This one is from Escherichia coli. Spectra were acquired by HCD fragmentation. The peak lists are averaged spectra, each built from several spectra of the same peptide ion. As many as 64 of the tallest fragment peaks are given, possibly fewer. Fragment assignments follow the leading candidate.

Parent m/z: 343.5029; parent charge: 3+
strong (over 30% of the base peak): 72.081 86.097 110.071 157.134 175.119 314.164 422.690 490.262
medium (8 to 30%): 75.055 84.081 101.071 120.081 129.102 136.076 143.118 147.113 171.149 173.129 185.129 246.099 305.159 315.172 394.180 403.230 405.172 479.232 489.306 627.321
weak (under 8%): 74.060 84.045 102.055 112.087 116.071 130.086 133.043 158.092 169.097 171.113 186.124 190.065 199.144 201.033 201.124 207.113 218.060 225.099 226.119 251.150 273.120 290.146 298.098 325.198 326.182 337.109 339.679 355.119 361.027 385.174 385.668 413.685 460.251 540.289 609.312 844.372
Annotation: imm(L/I) (86.097) | imm(H) (110.071) | imm(R-NH3) (112.087) | imm(C(cam)) (133.043) | int(LG-CO) (143.118) | a2+ (157.134) | y1-NH3+ (158.092) | int(LG) (171.113) | int(SI-CO) (173.129) | y1+ (175.119) | b2+ (185.129) | int(GC[+57.0215]-CO) (190.065) | int(SI) (201.124) | int(GC[+57.0215]) (218.060) | int(HS) (225.099) | y2-NH3+ (273.120) | y2+ (290.146) | int(C[+57.0215]H) (298.098) | y5-H2O++ (305.159) | y5++ (314.164) | int(GC[+57.0215]H) (355.119) | y6-H2O++ (385.174) | y6-NH3++ (385.668) | y6++ (394.180) | y3+ (403.230) | y7-H2O++ (413.685) | y7++ (422.690) | y8++ (479.232) | y4+ (490.262) | y5-H2O+ (609.312) | y5+ (627.321) | y7+ (844.372)
Suggested sequence: ALGC[+57.0215]HSIDR
Confidence: near certain, 99%
Elemental formula: C41H69N15O14S | Backbone bonds with an ion: 8 of 8 | Protein: Cytidine deaminase (cdd, P0ABF6) | Protein positions: 282-290 | Taxon: Escherichia coli | Order not shown by the fragments: none